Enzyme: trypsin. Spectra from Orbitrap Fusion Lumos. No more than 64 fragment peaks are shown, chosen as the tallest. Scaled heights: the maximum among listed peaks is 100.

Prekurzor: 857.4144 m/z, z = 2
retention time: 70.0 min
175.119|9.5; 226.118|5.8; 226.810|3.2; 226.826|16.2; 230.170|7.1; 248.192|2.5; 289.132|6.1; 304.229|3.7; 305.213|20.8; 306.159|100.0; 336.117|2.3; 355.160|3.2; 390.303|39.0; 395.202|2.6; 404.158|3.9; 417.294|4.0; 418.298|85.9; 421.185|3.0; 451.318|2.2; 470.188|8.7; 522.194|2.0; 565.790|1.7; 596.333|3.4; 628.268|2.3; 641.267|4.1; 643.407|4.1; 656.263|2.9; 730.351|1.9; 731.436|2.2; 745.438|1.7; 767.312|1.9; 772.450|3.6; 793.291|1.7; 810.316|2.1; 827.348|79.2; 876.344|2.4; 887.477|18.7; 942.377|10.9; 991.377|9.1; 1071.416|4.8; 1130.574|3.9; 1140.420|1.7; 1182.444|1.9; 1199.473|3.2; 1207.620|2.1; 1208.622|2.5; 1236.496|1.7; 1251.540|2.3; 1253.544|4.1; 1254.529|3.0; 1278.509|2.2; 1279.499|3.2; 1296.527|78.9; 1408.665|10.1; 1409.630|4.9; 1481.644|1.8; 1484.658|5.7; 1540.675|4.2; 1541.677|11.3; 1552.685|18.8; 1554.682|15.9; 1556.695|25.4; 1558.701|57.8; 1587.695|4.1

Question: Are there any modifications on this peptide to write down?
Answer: Yes - a TMTpro tag on the N-terminus.

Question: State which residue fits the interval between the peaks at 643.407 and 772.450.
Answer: The gap comes to 129.043. The residue that fits is glutamate (E), residue mass 129.043.

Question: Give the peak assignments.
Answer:
- y1, 175.119
- y2, 306.159
- y3, 421.185
- y5, 641.267
- y6, 827.348
- y7, 942.377
- y8, 1071.416
- y9, 1199.473
- y10, 1296.527
- b1, 418.298
- b3, 643.407
- b4, 772.450
- b5, 887.477
- b7, 1130.574
- b9, 1408.665
- y2-NH3, 289.132
- y3-NH3, 404.158
- y6-NH3, 810.316
- y9-NH3, 1182.444
- y10-H2O, 1278.509
- y10-NH3, 1279.499
- a1, 390.303
- int(PQ), 226.118
- int(GYD), 336.117
- int(PQE), 355.160
- int(PQED), 470.188
- int(DWGY), 522.194
- int(PQEDW), 656.263
- cleaved tag, 305.213

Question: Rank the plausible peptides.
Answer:
  (+304.21)-LPQEDWGYDMR - very strong, 99%